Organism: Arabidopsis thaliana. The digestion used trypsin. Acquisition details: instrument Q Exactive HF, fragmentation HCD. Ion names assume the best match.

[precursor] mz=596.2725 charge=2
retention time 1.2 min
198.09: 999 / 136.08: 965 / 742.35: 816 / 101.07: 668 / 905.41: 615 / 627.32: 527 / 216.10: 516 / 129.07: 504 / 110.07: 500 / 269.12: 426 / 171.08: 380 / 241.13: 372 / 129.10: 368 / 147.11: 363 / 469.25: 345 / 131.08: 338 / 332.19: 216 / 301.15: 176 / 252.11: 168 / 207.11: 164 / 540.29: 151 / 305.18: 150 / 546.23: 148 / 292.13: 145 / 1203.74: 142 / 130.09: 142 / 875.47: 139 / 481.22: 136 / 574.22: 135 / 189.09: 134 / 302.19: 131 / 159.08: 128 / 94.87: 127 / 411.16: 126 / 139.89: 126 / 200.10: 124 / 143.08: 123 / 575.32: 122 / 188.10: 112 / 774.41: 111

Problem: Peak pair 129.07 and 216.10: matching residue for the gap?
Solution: It works out to 87.03, which fits serine (S) (residue mass 87.03).

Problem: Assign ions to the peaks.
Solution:
- a2, 101.07
- immonium H, 110.07
- b2, 129.07
- y1-H2O, 129.10
- y1-NH3, 130.09
- int. SA-CO, 131.08
- immonium Y, 136.08
- y1, 147.11
- int. SA, 159.08
- a3, 188.10
- b3-H2O, 198.09
- b3, 216.10
- int. HN, 252.11
- b4-H2O, 269.12
- y3, 332.19
- int. DSAH, 411.16
- y4, 469.25
- y5, 540.29
- y6, 627.32
- y7, 742.35
- y8, 905.41

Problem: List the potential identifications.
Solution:
  AGSAYDSAHNAK 99%

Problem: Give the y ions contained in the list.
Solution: y1, y3, y4, y5, y6, y7 and y8.